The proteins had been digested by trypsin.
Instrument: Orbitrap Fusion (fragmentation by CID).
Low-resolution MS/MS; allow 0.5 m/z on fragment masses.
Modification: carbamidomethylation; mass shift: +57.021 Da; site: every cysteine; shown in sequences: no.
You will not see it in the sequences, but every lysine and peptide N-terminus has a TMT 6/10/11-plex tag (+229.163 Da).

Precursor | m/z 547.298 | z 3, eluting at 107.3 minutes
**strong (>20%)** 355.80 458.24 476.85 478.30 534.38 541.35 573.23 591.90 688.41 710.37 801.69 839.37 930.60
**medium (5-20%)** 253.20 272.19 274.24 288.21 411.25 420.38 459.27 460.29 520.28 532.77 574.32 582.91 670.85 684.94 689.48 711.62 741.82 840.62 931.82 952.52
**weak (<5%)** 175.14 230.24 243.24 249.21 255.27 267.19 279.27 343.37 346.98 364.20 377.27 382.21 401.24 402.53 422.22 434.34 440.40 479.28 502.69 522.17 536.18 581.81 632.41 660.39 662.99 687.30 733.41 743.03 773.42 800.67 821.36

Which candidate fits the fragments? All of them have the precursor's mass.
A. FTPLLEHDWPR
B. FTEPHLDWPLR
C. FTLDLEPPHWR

A
Looking at matched b and y ions, we get 21 for A, 8 for B and 10 for C.

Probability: 0.99
Fragment annotation: 591.90 -> b(8)++ | 458.24 -> y(3) | 688.41 -> b(4) | 355.80 -> y(5)++ | 710.37 -> y(5) | 573.23 -> y(4) | 930.60 -> b(6) | 534.38 -> b(7)++ | 839.37 -> y(6) | 478.30 -> b(2) | 541.35 -> prec-H2O+++ | 476.85 -> y(7)++ | 411.25 -> y(6)-H2O++ | 684.94 -> b(9)++ | 272.19 -> y(2) | 689.48 -> b(4) isotope | 952.52 -> y(7) | 420.38 -> y(6)++ | 459.27 -> y(3) isotope | 574.32 -> y(4) isotope | 733.41 -> b(10)++ | 175.14 -> y(1) | 581.81 -> y(9)++ | 377.27 -> b(1) | 821.36 -> y(6)-H2O | 632.41 -> y(10)++ | 401.24 -> b(5)++ | 479.28 -> b(2) isotope